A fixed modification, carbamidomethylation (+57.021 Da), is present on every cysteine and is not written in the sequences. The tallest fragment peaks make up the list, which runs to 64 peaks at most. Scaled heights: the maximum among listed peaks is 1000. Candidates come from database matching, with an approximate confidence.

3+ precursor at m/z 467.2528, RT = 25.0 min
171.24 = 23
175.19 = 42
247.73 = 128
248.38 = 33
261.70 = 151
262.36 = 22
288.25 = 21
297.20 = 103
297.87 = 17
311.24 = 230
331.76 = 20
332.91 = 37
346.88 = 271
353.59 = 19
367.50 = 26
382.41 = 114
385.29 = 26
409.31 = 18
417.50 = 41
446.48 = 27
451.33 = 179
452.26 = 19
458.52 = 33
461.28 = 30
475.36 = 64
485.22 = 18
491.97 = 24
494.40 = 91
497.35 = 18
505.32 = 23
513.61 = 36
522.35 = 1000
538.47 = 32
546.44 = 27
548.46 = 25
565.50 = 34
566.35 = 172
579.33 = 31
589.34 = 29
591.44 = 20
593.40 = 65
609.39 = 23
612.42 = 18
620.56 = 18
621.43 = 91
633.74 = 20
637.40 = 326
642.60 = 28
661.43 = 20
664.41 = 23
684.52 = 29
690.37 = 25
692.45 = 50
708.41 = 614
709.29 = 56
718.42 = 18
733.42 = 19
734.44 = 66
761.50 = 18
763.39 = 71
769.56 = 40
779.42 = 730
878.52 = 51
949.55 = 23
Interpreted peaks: 175.19 -> y1, 288.25 -> y2, 451.33 -> y3, 566.35 -> y4, 637.40 -> y5, 708.41 -> y6, 779.42 -> y7, 878.52 -> y8, 385.29 -> b3, 522.35 -> b4, 261.70 -> b4^2+, 621.43 -> b5, 311.24 -> b5^2+, 692.45 -> b6, 346.88 -> b6^2+, 763.39 -> b7, 949.55 -> b9, 475.36 -> b9^2+, 690.37 -> y6-H2O, 505.32 -> b4-NH3, 494.40 -> a4, 593.40 -> a5, 382.41 -> b7^2+ or y10^3+, 452.26 -> y3 M+1, 709.29 -> y6 M+1
Best candidate: VREHVAAADYLR
Est. probability: 0.99
Formula: C61H98N20O18
Precursor error: -0.2 ppm
Matched intensity: 79%
Bonds covered: 9 of 11
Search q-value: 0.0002
Precursor neutral mass: 1398.737 Da
Stretches of unproven order: V1-E3

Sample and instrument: Sample conditions: run type: fraction series; organism: Candidatus Nanohaloarchaeum antarcticus with Halorubrum lacusprofundi (enrichment co-culture); material: cells (whole cell protein extract); extract: SDS-PAGE gel slice, in-gel trypsin digest; fraction: gel slice 52-95 kDa. The peptides come from proteins digested with trypsin. These spectra were measured on Orbitrap Fusion Lumos. Fragment tolerance: 0.5 m/z.